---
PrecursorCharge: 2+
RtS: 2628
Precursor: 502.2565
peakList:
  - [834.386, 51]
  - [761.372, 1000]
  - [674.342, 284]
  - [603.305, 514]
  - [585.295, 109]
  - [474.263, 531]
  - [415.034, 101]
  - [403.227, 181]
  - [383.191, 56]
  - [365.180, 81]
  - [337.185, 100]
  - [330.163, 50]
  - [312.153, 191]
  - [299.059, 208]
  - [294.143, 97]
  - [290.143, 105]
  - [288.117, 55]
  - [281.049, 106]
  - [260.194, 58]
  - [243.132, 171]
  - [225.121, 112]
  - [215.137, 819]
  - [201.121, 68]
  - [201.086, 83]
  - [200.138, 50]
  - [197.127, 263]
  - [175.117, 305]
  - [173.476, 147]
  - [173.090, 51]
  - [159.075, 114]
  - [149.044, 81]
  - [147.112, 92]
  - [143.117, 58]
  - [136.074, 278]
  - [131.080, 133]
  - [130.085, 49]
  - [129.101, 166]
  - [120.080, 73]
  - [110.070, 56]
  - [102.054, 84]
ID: ELSAEALDR
ID confidence: almost certain
Elemental formula: C41H70N12O17 | Calculated monoisotopic mass: 1002.4982 Da | Intensity explained: 70% | Bond coverage: 7 of 8 | Measured neutral mass: 1002.498 Da | Order not fixed by the main ion series: E1-L2
Fragment matches: 102.054 = a1, 131.080 = internal SA-CO, 159.075 = internal SA, 173.090 = internal AE-CO, 175.117 = y1, 201.086 = internal AE, 201.121 = internal LS, 215.137 = a2, 225.121 = b2-H2O, 243.132 = b2, 288.117 = internal SAE, 290.143 = y2, 312.153 = b3-H2O, 330.163 = b3, 383.191 = b4-H2O, 403.227 = y3, 474.263 = y4, 585.295 = y5-H2O, 603.305 = y5, 674.342 = y6, 761.372 = y7

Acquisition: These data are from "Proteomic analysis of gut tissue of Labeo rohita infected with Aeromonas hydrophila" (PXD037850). Species of origin: Labeo rohita. The sample: material: intestine tissue; treatment: vehicle (PBS injection); time: 48 hours post infection. The peptides result from digestion with trypsin. Instrument: Orbitrap Fusion (fragmentation by HCD).